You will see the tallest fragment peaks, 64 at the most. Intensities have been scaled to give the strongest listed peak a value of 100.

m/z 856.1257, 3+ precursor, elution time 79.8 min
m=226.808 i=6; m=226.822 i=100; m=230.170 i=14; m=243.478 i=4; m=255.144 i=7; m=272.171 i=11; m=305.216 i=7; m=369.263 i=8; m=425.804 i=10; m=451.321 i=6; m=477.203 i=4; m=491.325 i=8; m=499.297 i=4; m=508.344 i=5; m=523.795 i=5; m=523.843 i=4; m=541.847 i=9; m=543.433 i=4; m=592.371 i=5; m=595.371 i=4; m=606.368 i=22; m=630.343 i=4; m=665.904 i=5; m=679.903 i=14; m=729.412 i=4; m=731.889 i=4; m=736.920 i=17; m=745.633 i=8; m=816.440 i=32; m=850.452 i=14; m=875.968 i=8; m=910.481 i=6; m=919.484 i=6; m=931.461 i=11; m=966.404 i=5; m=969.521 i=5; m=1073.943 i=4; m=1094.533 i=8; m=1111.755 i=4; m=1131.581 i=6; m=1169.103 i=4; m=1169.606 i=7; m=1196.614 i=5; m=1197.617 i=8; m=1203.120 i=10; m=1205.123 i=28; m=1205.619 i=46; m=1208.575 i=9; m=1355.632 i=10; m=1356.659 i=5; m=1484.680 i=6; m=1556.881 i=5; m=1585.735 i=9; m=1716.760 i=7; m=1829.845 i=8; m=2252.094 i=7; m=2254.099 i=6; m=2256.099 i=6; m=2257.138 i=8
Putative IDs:
  [+304.2071]-K[+304.2071]LMTEFNYN[+0.9840]SVMQVPR (prob. 0.99)
Chemical formula: C102[13C]14H186N24[15N]4O32S2; Theoretical neutral mass: 2565.3580 Da; Cleavages seen: 14 of 15; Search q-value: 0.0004; Precursor neutral mass: 2565.355 Da
Peak assignments: y2-NH3 at 255.144 | y2 at 272.171 | cleaved tag at 305.216 | b1 2+ at 369.263 | b2 2+ at 425.804 | b3 2+ at 491.325 | y4 at 499.297 | b4 2+ at 541.847 | b5 2+ at 606.368 | y5 at 630.343 | b6 2+ at 679.903 | y6 at 729.412 | b7 2+ at 736.920 | y7 at 816.440 | prec-NH3 3+ at 850.452 | b9 2+ at 875.968 | b10-H2O 2+ at 910.481 | b10 2+ at 919.484 | y8 at 931.461 | y9 at 1094.533 | b15 2+ at 1196.614 | y10 at 1208.575 | y11 at 1355.632 | y12 at 1484.680 | y13 at 1585.735 | y14 at 1716.760 | y15 at 1829.845

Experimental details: The enzyme used for digestion was trypsin. Mass spectrometer: Orbitrap Fusion Lumos.